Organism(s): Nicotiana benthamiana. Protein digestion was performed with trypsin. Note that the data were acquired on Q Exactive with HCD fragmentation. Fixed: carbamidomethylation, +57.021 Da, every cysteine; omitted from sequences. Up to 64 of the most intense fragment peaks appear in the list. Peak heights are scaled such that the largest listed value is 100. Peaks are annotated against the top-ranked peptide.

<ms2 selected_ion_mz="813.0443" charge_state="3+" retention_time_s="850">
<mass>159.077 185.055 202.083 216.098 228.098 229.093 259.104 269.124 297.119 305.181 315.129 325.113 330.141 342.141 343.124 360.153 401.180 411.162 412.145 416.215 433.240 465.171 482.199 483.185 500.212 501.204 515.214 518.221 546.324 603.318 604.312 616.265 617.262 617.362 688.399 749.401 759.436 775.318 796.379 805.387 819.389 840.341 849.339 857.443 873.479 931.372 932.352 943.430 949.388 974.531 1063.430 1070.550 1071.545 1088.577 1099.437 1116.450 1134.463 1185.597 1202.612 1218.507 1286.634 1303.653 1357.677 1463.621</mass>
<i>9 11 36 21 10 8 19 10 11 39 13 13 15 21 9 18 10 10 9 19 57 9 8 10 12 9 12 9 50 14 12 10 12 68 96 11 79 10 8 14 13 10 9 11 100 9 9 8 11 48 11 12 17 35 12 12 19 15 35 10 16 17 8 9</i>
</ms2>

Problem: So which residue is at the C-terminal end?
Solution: Lysine [K].

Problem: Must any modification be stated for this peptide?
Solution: The answer is no.

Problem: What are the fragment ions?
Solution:
- 305.181: y3
- 433.240: y4
- 546.324: y5
- 617.362: y6
- 688.399: y7
- 759.436: y8
- 873.479: y9
- 974.531: y10
- 1088.577: y11
- 1202.612: y12
- 1303.653: y13
- 202.083: b2
- 259.104: b3
- 360.153: b4
- 518.221: b6
- 949.388: b10
- 1063.430: b11
- 1134.463: b12
- 416.215: y4-NH3
- 1070.550: y11-H2O
- 1071.545: y11-NH3
- 1185.597: y12-NH3
- 1286.634: y13-NH3
- 1357.677: y14-NH3
- 185.055: b2-NH3
- 342.141: b4-H2O
- 343.124: b4-NH3
- 500.212: b6-H2O
- 931.372: b10-H2O
- 932.352: b10-NH3
- 1116.450: b12-H2O
- 159.077: internal-GT
- 216.098: internal-NT
- 229.093: internal-NN
- 330.141: internal-NTN
- 401.180: internal-NTNA

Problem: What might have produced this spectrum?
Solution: SNGTSATDNTNATNNTNAAAIQSAK
Est. probability: 99%

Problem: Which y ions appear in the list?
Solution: y3, y4, y5, y6, y7, y8, y9, y10, y11, y12 and y13.

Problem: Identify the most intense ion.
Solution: m/z 873.479 is identified as y9, representing the last 9 residues (NAAAIQSAK), charge 1+.

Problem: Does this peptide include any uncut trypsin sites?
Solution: None were missed.

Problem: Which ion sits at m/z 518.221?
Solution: The peak at m/z 518.221 is b6: the first 6 residues (SNGTSA), charge 1+.